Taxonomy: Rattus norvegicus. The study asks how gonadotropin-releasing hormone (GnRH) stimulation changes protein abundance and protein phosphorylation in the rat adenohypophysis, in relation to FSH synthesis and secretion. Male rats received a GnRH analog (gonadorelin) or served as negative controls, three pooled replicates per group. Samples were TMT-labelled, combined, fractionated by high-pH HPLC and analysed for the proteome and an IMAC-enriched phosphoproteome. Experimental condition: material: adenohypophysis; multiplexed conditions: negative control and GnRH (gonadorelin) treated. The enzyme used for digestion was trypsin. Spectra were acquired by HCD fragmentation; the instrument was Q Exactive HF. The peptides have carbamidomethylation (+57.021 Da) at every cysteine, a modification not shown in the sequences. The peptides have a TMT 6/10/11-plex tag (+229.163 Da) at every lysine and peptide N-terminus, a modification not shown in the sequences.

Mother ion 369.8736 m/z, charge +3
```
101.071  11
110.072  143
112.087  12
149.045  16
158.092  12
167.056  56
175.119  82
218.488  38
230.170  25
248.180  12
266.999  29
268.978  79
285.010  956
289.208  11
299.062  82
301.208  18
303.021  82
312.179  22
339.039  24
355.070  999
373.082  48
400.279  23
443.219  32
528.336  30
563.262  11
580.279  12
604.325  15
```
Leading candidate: AVQHMHR, 90%
PTMs: only the fixed ones
Elemental formula: C44[13C]4H79N16[15N]O11S
Precursor error: +1.8 ppm
Share of listed intensity explained: 15%
Cleavages seen: 6 of 6
Protein match: Cyclin-G-associated kinase (Gak, P97874)
Residues: 158-164
Measured neutral mass: 1106.599 Da
Residues whose order the peaks leave open: none
Marked peaks: 101.071 = imm Q, 110.072 = imm H, 112.087 = imm R-NH3, 158.092 = y1-NH3, 175.119 = y1, 230.170 = whole tag, 301.208 = b1, 312.179 = y2, 400.279 = b2, 443.219 = y3, 528.336 = b3, 580.279 = y4